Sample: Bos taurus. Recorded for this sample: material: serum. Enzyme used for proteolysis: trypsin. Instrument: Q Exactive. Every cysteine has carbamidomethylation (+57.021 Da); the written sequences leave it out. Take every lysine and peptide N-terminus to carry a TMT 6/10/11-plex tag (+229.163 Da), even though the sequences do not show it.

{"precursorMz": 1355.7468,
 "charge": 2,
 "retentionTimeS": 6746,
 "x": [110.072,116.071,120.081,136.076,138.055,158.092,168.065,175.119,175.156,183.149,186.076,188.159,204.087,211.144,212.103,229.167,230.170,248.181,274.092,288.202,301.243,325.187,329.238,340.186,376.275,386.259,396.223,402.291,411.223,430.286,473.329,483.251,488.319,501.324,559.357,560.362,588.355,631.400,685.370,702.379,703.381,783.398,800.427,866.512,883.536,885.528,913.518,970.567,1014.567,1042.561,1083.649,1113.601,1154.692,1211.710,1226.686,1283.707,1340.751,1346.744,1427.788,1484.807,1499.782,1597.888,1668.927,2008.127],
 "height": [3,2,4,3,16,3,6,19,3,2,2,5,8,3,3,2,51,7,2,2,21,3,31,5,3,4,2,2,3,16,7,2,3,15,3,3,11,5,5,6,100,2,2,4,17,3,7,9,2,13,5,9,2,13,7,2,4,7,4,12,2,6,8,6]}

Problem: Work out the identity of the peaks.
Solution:
703.381,b5
230.170,cleaved tag
329.238,b1
301.243,a1
175.119,y1
883.536,y9
430.286,b2
501.324,b3
1042.561,b8
1211.710,y13
1484.807,y16
588.355,b4
970.567,y10
1113.601,b9
1668.927,y18
473.329,a3
1226.686,b10
1346.744,precursor-18^2
913.518,b7
1597.888,y17
685.370,b5-18
340.186,internal PLE
1083.649,y11
1340.751,y14
1427.788,y15
866.512,y9-17
488.319,y4
885.528,a7
325.187,internal PGGL
211.144,internal PL
560.362,a4
212.103,internal PGG
559.357,y5
158.092,y1-17
411.223,internal PLEA
396.223,internal PGGLA
800.427,b6
1499.782,b13
1014.567,a8
183.149,internal PL-28
288.202,y2
1283.707,b11
1154.692,y12
402.291,a2

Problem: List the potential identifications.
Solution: VTASDPLEALGSEGALSPGGLASLLR
Estimated confidence: 99%
Lower-ranked matches: nothing close

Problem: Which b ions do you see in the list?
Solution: b1, b2, b3, b4, b5, b6, b7, b8, b9, b10, b11 and b13.

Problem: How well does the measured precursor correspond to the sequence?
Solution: The mass error is +1.4 ppm, as the calculated m/z is 1355.7449.